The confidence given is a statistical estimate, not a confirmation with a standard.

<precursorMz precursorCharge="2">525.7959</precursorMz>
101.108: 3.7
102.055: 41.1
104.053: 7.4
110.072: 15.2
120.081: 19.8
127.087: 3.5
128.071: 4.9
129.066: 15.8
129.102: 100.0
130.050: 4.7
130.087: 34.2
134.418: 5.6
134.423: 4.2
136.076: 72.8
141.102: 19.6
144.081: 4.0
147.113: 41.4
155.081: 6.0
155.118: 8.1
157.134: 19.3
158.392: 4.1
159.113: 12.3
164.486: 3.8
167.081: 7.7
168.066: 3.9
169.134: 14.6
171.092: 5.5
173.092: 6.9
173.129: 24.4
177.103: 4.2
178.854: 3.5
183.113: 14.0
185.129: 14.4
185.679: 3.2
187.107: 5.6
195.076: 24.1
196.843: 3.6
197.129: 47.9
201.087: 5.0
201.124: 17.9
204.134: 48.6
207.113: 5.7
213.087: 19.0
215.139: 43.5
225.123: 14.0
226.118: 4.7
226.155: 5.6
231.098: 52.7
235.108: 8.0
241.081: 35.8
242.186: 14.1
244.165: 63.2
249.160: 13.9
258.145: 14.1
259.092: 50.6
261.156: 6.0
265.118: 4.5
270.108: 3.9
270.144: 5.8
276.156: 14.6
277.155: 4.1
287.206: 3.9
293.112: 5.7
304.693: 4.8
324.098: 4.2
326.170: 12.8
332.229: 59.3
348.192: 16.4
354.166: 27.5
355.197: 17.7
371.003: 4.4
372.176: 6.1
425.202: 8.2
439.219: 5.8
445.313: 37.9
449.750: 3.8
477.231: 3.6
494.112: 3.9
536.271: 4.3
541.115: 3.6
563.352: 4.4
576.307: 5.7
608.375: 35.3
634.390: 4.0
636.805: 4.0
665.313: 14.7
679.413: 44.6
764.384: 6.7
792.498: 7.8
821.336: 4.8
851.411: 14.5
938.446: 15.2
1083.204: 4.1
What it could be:
#1 EELAYLK(cam)K	fair, 75%
Measured neutral mass: 1049.577 Da
Fragment matches: 129.10 (y1-H2O); 136.08 (imm Y); 332.23 (y2); 231.10 (a2); 259.09 (b2); 679.41 (y5); 147.11 (y1); 102.06 (a1); 445.31 (y3); 241.08 (b2-H2O); 608.38 (y4); 130.09 (y1-NH3); 354.17 (b3-H2O); 348.19 (internal LAY); 425.20 (b4-H2O); 792.50 (y6); 372.18 (b3); 304.69 (y4 2+); 101.11 (imm K); 477.23 (internal ELAY)

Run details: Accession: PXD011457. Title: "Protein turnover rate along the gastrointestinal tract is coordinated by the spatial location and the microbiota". The sample originates from Mus musculus. Conditions of this sample: fraction: SAX fraction pH 3. The protease used was trypsin. The data were collected using HCD fragmentation.